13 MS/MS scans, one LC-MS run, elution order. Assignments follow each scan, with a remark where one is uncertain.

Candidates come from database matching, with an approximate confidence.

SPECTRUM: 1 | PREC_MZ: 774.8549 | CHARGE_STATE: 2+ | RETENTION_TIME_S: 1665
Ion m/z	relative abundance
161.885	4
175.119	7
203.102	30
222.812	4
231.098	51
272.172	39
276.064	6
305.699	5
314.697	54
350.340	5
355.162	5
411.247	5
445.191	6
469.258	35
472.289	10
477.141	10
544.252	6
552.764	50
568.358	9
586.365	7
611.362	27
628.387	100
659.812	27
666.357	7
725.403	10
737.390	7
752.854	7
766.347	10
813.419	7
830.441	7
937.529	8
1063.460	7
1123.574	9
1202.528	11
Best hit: TEVDC(+57.02)NSN(+0.98)SLRPR [secure]
Annotation:
y5: 628.387
b2: 231.098
y9^2: 552.764
y2: 272.172
a2: 203.102
y5-NH3: 611.362
y11^2: 659.812
y10-NH3: 1202.528
precursor-NH3^2: 766.347
y6-H2O: 725.403
internal-DC(+57.02)NS: 477.141
y7-NH3: 813.419
y7: 830.441
y1: 175.119
internal-DC(+57.02): 276.064
y9-NH3^2: 544.252
b4: 445.191
y3-NH3: 411.247

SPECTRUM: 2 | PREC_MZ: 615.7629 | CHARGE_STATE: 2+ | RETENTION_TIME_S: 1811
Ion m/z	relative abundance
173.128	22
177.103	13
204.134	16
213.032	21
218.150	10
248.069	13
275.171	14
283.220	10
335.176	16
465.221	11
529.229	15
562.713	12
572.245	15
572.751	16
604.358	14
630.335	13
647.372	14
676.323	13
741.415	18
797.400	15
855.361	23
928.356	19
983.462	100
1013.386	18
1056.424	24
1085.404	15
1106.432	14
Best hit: SC(+57.02)GEC(+57.02)IQVGAK + a sodium ion in place of a proton (+21.982 Da) (site open) [uncertain]
Annotation:
y9: 983.462
b9: 1013.386
y10^2 13C: 572.751
y10^2: 572.245
y3: 275.171
b2: 248.069
y2: 218.150

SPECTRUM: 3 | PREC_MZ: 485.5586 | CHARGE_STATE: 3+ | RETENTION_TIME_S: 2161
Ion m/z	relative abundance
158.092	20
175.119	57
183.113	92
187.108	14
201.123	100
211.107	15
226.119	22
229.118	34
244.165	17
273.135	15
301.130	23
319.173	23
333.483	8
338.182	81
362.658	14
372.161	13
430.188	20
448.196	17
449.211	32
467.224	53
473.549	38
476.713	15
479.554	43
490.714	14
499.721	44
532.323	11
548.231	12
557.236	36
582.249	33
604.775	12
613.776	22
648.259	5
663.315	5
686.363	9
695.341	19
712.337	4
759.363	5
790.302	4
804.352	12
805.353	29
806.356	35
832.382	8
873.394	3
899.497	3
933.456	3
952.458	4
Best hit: EVLDKHIDEYR plus a calcium ion in place of two protons (+37.947 Da), site not determined [probable]
Annotation:
a2: 201.123
y2: 338.182
y1: 175.119
y3: 467.224
precursor-H2O^3: 479.554
y8^2: 557.236
b2: 229.118
y4: 582.249
y3-H2O: 449.211
y9^2: 613.776
y1-NH3: 158.092
y5: 695.341
b2-H2O: 211.107
y9-H2O^2: 604.775
y8-H2O^2: 548.231
y10^2: 663.315

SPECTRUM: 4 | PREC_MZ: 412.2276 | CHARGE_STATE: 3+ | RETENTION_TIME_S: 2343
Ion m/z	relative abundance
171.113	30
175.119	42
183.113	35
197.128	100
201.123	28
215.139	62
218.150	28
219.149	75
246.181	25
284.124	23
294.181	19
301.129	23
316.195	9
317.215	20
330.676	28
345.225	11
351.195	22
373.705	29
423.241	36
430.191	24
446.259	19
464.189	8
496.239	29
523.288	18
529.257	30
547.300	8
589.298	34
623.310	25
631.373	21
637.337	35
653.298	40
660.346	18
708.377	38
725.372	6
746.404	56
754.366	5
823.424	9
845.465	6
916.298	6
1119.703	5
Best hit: EIFVDK(+57.02)EVAK [favoured]
Annotation:
a2: 215.139
y6: 746.404
y7^2: 423.241
internal-VDK(+57.02)E: 529.257
y6^2: 373.705
y2-NH3: 201.123
y2: 218.150
internal-DK(+57.02)E: 430.191
y5: 631.373
y3: 317.215
y4: 446.259
y5^2: 316.195
y7: 845.465

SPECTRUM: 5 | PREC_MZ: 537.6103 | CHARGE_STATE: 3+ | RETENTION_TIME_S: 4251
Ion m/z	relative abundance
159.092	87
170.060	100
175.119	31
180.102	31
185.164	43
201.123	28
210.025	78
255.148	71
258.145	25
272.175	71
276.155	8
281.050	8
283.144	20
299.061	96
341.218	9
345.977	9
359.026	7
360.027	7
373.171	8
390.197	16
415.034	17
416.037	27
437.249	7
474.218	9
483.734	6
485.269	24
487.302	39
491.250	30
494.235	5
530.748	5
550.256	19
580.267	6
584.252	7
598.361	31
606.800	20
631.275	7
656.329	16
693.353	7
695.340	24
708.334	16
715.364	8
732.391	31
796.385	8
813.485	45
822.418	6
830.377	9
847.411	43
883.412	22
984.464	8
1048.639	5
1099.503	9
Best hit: WLVLDHN(+0.98)QITNEK [secure]
Annotation:
immonium W: 159.092
a2: 272.175
y7: 847.411
y6: 732.391
y4: 491.250
y2-H2O: 258.145
y10^2: 606.800
y9^2: 550.256
y3: 390.197
y11^2: 656.329
y9: 1099.503
y7-NH3: 830.377
y4-NH3: 474.218
y3-NH3: 373.171
y6-NH3: 715.364
y2: 276.155
y8: 984.464
y8-H2O^2: 483.734
internal-HN(+0.98)QI: 494.235

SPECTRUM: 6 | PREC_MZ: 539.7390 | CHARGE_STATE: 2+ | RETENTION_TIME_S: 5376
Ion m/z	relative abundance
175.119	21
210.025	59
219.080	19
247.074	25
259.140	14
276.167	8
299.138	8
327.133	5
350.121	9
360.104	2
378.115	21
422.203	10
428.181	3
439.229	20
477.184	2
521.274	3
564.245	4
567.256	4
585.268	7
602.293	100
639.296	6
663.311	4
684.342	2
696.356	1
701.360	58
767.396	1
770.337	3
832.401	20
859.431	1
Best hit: (+27.99)-SMMVYYTR [favoured]; else S(+27.99)MMVYYTR [outside chance]
The fragments leave the site open.
Annotation, assuming the first:
y4: 602.293
y5: 701.360
b2: 247.074
y1: 175.119
b3: 378.115
y3: 439.229
y6: 832.401
a2: 219.080
y2-NH3: 259.140
y3-NH3: 422.203
a3: 350.121
internal-YY-CO: 299.138
y2: 276.167
y4-NH3: 585.268
internal-YY: 327.133
internal-YYT: 428.181
b4: 477.184
b3-H2O: 360.104

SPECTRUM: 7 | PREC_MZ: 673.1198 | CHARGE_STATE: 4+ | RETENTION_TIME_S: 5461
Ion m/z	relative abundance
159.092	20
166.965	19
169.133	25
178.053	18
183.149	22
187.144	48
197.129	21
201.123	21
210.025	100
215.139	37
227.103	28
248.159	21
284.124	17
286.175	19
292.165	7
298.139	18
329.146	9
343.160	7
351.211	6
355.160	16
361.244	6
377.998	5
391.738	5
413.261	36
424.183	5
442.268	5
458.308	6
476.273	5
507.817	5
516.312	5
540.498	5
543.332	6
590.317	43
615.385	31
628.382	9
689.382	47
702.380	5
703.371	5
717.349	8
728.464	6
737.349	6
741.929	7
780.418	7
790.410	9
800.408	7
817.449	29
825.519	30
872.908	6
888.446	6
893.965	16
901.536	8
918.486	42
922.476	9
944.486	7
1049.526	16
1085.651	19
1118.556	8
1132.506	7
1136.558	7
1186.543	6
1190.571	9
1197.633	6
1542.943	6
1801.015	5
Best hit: KKDITTLTLALGPEASMTQVNDITK isolated at M+1 [secure]
Annotation:
y6: 689.382
y5: 590.317
y8: 918.486
y7: 817.449
y2: 248.159
internal-TLA: 286.175
b10: 1085.651
internal-PEA: 298.139
internal-GPE: 284.124
y9: 1049.526
internal-GPEA: 355.160
y11-NH3: 1190.571
b12^2: 628.382
internal-VND: 329.146
y13^2: 717.349
b8: 901.536
y10-H2O: 1118.556
y7-NH3: 800.408
y10: 1136.558
internal-NDI: 343.160
b10^2: 543.332
y14-NH3^2: 737.349
y3: 361.244
b8-H2O^2: 442.268
y4: 476.273
b9^2: 507.817
b7-H2O^2: 391.738

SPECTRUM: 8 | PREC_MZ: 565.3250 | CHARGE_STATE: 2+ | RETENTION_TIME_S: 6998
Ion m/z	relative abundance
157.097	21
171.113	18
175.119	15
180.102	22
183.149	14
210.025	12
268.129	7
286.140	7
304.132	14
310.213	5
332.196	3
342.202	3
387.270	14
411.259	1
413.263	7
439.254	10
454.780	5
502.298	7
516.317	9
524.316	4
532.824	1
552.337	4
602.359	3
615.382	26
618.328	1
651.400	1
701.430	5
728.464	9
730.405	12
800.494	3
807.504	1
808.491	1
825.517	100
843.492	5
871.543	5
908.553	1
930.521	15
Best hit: ERLDVEVIR isolated at M+1 [secure]
Annotation:
y5: 615.382
y1: 175.119
y3: 387.270
y6: 730.405
y4: 516.317
y7: 843.492
internal-EVI: 342.202

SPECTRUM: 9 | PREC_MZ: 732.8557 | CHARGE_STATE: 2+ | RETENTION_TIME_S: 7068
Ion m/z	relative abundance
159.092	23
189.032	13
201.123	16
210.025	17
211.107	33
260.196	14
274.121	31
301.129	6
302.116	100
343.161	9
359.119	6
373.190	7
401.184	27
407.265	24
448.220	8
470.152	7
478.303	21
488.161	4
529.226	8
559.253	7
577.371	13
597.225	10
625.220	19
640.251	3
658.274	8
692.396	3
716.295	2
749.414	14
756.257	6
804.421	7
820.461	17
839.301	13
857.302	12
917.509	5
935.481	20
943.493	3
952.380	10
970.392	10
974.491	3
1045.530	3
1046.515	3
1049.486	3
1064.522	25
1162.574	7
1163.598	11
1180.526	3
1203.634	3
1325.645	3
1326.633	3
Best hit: (+27.99)-C(+57.02)LVEDAGDVAFIK [probable]
Annotation:
b2: 302.116
a2: 274.121
b3: 401.184
y10: 1064.522
y3: 407.265
y4: 478.303
y9: 935.481
y8: 820.461
y7: 749.414
y2: 260.196
b1: 189.032
y5: 577.371
y11: 1163.598
internal-AGDV: 343.161
a3: 373.190
internal-DAGD: 359.119
y6: 692.396
y10-H2O: 1046.515
b6: 716.295

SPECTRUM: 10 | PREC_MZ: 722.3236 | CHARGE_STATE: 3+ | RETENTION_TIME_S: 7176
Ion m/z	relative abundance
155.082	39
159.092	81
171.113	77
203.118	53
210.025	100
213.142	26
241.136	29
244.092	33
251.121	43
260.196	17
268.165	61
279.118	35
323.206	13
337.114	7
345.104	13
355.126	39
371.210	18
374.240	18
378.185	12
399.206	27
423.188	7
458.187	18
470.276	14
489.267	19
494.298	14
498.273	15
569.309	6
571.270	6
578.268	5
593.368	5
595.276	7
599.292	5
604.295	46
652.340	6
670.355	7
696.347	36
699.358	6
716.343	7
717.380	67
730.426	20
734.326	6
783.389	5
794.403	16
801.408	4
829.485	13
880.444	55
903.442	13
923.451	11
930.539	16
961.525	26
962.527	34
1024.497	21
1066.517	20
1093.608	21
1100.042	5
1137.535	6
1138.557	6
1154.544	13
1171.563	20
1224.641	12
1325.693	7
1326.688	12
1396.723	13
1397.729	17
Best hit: FMVFDENESWYLDDNIK [secure]
Annotation:
immonium W: 159.092
y6: 717.380
y7: 880.444
y5: 604.295
a2: 251.121
b2: 279.118
y8: 1066.517
y4: 489.267
internal-LDDN: 458.187
y3: 374.240
y2: 260.196
internal-DDN: 345.104
b3: 378.185

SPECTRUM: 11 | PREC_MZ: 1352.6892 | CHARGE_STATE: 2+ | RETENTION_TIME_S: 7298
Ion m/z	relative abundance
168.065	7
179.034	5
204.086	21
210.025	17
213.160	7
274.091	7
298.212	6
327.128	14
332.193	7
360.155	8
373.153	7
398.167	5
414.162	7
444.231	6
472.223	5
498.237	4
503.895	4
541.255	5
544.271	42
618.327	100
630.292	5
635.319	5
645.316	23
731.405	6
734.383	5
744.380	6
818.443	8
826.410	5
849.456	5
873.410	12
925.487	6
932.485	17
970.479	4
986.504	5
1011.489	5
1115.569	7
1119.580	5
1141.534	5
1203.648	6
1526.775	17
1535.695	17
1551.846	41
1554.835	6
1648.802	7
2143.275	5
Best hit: VLIAMQEASLLC(+57.02)EQSVNSLPGSMVK [probable]
Annotation:
y6: 618.327
y9: 932.485
y8: 818.443
y15: 1648.802
b2: 213.160
internal-PGSM: 373.153
internal-LIA: 298.212
b9-H2O: 925.487
y7: 731.405
internal-PGSMV: 472.223

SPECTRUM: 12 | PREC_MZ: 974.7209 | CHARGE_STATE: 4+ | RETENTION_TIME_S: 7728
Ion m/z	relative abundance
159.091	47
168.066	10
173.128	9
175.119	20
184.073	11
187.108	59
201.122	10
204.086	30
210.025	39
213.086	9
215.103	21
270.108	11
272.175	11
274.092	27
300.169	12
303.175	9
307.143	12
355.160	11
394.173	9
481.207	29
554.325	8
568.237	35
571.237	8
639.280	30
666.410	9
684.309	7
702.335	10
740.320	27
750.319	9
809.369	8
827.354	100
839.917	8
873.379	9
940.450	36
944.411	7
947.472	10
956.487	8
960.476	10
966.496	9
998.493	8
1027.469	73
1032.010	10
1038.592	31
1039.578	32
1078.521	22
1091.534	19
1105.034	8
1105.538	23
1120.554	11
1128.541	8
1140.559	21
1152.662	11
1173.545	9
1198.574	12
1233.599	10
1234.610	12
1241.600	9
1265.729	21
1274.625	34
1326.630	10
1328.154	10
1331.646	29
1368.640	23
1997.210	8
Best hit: DVSASEISDFEKRDQILGAFWAGETLSLSTASSSC(+57.02)K isolated at M+3 [probable]
Annotation:
y8: 827.354
y10: 1027.469
a2: 187.108
immonium W: 159.091
y9: 940.450
y5: 568.237
y6: 639.280
y4: 481.207
y7: 740.320
b20^2 13C: 1105.538
b25-NH3^2: 1368.640
y11: 1140.559
b2: 215.103
y2: 307.143
b4-H2O: 355.160
b22^2: 1233.599
internal-IS: 201.122
b7: 702.335
b24^2: 1326.630
y3: 394.173
internal-IS-CO: 173.128
y12: 1241.600
b6-H2O: 571.237
b20^2: 1105.034
b7-H2O: 684.309

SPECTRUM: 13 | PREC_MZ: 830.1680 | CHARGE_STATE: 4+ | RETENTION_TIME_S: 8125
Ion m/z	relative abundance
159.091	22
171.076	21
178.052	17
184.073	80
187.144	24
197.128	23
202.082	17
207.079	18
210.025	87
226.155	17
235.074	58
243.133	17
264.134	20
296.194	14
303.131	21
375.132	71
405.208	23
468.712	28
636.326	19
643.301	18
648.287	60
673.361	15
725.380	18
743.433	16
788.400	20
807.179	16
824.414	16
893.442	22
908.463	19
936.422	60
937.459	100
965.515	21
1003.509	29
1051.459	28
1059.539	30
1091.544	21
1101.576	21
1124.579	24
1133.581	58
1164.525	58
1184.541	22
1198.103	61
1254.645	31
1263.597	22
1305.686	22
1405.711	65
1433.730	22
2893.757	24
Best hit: M(+15.99)SGTISNTLEFLVRPFEIVLDC(+57.02)KNEGNSK isolated at M+3 [favoured]; else M(+15.99)SGTISN(+0.98)TLEFLVRPFEIVLDC(+57.02)KNEGNSK isolated at M+2 [outside chance]
The 1 Da shift has two readings: isotope or deamidation.
Annotation, assuming the first:
b4-H2O: 375.132
y6: 648.287
y8: 936.422
b2: 235.074
y10: 1164.525
y18^2: 1059.539
y9: 1051.459
y8^2: 468.712
y19-NH3^2: 1124.579
y4: 405.208
y11: 1263.597
internal-SNT: 303.131
b2-CH4SO: 171.076
a2: 207.079
b7-CH4SO: 643.301

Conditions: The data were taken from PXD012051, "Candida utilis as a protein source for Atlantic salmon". The sample was obtained from Salmo salar. Sample details: material: blood plasma. Enzymatic digestion was performed using trypsin. Recorded on Q Exactive.